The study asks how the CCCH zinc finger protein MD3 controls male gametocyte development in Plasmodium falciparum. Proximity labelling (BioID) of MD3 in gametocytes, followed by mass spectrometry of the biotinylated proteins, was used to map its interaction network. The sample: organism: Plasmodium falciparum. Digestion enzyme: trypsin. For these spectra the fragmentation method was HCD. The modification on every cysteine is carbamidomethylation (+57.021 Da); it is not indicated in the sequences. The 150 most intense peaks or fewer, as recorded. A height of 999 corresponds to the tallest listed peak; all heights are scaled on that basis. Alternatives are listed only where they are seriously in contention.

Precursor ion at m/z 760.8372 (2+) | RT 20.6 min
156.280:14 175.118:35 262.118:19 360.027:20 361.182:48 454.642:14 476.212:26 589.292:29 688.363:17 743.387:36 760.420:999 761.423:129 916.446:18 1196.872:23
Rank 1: FNNNDNNVIDGER
Estimated confidence: confident
Modifications: none; Chemical formula: C61H93N21O25; Calculated mass: 1519.6651 Da; Matched intensity: 13%; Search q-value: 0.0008
Peak identities: 175.12 is y1, 361.18 is y3, 476.21 is y4, 589.29 is y5, 688.36 is y6, 916.45 is y8, 262.12 is b2